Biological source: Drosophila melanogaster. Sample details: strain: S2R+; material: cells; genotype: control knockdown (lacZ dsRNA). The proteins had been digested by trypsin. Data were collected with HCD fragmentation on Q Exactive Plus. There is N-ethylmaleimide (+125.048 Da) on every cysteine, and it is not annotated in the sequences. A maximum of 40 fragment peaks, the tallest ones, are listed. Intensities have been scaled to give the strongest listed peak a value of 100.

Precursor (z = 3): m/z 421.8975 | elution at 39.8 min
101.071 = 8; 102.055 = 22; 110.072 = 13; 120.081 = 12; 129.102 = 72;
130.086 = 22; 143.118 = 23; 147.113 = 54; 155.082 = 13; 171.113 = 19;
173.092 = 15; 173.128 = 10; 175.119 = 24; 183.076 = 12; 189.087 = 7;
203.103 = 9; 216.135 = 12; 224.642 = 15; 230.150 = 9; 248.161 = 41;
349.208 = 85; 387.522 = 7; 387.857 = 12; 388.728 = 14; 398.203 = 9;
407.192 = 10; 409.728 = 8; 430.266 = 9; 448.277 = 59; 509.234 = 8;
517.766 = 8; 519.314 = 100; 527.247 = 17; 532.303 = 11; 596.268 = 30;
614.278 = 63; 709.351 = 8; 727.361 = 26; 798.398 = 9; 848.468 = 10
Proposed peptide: EASKESLAVTTK
Posterior probability: 0.99
Modifications: none
Calculated monoisotopic mass: 1262.6718 Da
Error: -0.9 ppm
Cleavages seen: 7 of 11
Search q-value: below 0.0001
Protein: Protein tudor (tud, P25823)
Observed mass: 1262.671 Da
Assignments:
101.071 = 8 ?; 102.055 = 22 a1; 110.072 = 13 ?; 120.081 = 12 ?; 129.102 = 72 y1-H2O;
130.086 = 22 y1-NH3; 143.118 = 23 int. AV-CO; 147.113 = 54 y1; 155.082 = 13 ?; 171.113 = 19 int. AV;
173.092 = 15 a2; 173.128 = 10 ?; 175.119 = 24 ?; 183.076 = 12 b2-H2O; 189.087 = 7 ?;
203.103 = 9 int. TT; 216.135 = 12 int. SK; 224.642 = 15 y4^2; 230.150 = 9 y2-H2O; 248.161 = 41 y2;
349.208 = 85 y3; 387.522 = 7 ?; 387.857 = 12 ?; 388.728 = 14 ?; 398.203 = 9 b4-H2O;
407.192 = 10 ?; 409.728 = 8 ?; 430.266 = 9 y4-H2O; 448.277 = 59 y4; 509.234 = 8 ?;
517.766 = 8 ?; 519.314 = 100 y5; 527.247 = 17 b5-H2O; 532.303 = 11 y10^2; 596.268 = 30 ?;
614.278 = 63 b6-H2O; 709.351 = 8 ?; 727.361 = 26 b7-H2O; 798.398 = 9 b8-H2O; 848.468 = 10 y8